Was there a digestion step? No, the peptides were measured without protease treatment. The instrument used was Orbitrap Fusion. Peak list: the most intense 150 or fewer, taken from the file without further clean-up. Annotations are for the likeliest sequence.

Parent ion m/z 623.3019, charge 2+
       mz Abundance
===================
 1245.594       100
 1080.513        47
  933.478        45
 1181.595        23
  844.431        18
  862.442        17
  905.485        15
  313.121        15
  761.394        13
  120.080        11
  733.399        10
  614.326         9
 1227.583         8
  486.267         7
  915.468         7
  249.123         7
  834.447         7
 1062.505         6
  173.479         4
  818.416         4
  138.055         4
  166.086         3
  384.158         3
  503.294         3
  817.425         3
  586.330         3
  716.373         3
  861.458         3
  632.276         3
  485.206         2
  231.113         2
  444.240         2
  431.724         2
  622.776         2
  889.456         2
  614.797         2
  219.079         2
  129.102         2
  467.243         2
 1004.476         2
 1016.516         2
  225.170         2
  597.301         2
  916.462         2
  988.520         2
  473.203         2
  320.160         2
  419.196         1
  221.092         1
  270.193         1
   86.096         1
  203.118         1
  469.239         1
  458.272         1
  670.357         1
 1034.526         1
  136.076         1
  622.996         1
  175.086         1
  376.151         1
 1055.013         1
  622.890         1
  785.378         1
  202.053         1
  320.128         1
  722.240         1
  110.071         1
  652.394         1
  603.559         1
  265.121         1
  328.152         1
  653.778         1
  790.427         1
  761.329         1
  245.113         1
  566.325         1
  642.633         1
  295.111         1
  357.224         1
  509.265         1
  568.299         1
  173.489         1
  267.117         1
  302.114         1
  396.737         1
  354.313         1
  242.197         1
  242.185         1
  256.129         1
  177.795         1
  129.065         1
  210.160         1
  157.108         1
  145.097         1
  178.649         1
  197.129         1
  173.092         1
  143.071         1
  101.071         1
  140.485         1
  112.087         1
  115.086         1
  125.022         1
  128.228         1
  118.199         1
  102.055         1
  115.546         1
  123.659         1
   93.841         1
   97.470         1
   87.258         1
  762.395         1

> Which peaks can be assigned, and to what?
immonium L/I at 86.096 | immonium Q at 101.071 | immonium E at 102.055 | immonium R-NH3 at 112.087 | immonium F at 120.080 | int. TA-CO at 145.097 | y1+ at 166.086 | int. TA at 173.092 | int. AM[Oxidation] at 219.079 | a2+ at 242.197 | y2-CH4SO+ at 249.123 | b2+ at 270.193 | y2-H2O+ at 295.111 | y2+ at 313.121 | int. TAM[Oxidation] at 320.128 | y3-CH4SO+ at 320.160 | b3+ at 357.224 | y3+ at 384.158 | b7++ at 431.724 | a4+ at 458.272 | b8++ at 467.243 | b4-NH3+ at 469.239 | y4+ at 485.206 | b4+ at 486.267 | a5+ at 586.330 | b5-NH3+ at 597.301 | b5+ at 614.326 | y5+ at 632.276 | a6+ at 733.399 | b6+ at 761.394 | b6+ iso1 at 762.395 | a7+ at 834.447 | b7-H2O+ at 844.431 | b7+ at 862.442 | a8+ at 905.485 | b8-H2O+ at 915.468 | b8+ at 933.478 | b9-CH4SO+ at 1016.516 | b9-H2O+ at 1062.505 | b9+ at 1080.513 | prec+ at 1245.594

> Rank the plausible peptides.
RISEQFTAM[Oxidation]F
How sure: 0.99